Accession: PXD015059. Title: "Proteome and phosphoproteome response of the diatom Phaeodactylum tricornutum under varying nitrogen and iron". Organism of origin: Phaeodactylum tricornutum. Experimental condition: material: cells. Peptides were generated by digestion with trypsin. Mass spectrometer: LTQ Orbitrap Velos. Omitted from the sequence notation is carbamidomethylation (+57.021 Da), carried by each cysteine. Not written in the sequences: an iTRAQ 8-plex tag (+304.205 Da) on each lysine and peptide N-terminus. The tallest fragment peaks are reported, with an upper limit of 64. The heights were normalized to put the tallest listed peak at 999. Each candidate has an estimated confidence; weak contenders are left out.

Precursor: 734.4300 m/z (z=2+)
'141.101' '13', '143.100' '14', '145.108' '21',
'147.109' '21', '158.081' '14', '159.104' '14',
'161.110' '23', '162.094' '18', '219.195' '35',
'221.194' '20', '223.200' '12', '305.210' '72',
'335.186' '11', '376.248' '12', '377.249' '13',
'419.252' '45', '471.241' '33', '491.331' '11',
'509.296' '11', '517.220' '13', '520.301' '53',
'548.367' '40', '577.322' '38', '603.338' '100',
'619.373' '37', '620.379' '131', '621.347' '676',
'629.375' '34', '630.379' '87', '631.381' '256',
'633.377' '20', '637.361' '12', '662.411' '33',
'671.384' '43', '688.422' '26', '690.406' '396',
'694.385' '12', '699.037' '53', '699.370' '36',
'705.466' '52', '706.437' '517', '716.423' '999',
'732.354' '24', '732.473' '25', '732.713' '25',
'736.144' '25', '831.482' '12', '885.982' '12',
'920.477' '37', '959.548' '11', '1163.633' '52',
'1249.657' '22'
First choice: GFGAGPEPK 0.90
Precursor error: +7.6 ppm; Share of listed intensity explained: 5%; Protein: Uncharacterized protein (PHATRDRAFT_41522, B7GEF9); Position in protein: 37-45; Organism: Phaeodactylum tricornutum; Observed mass: 1466.845 Da; Stretches of unproven order: G1-F2, G3-A4, P6-E7, P8-K9
Fragment ions:
m/z 548.367: y2
m/z 831.482: y5
m/z 959.548: y7
m/z 509.296: b2
m/z 637.361: b4
m/z 694.385: b5
m/z 920.477: b7
m/z 305.210: cleaved tag